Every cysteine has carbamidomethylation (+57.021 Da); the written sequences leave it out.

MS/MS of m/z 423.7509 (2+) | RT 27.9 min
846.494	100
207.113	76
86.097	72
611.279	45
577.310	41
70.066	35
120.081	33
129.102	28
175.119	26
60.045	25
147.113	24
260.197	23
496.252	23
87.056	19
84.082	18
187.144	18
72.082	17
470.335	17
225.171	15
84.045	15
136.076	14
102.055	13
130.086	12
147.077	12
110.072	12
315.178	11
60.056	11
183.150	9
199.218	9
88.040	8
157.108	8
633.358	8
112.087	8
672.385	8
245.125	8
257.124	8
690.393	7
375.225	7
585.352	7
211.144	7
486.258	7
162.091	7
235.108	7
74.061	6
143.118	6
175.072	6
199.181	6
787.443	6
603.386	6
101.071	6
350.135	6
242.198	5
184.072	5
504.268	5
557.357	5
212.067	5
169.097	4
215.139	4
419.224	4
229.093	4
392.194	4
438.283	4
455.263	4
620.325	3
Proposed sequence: RIPAFSR
ID confidence: 99%
Mods: none
Explained intensity: 40%
Cleavages seen: 5 of 6
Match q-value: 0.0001
Protein's organism: Schistosoma mansoni
Stretches of unproven order: P3-A4
Assigned peaks: [(846.494, "precursor"), (86.097, "immonium L/I"), (577.310, "y5"), (70.066, "immonium P"), (120.081, "immonium F"), (175.119, "y1"), (60.045, "immonium S"), (157.108, "y1-H2O"), (112.087, "immonium R-NH3"), (672.385, "b6"), (245.125, "y2-NH3"), (690.393, "y6"), (585.352, "b5"), (242.198, "a2"), (557.357, "a5"), (392.194, "y3-NH3"), (438.283, "b4")]

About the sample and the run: Source species: Schistosoma mansoni. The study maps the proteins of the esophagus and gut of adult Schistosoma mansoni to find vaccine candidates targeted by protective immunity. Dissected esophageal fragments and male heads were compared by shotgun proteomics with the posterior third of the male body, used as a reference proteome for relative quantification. Conditions of this sample: material: esophageal fragment; time: adult, 45 days after mouse infection. Digestion was done with trypsin.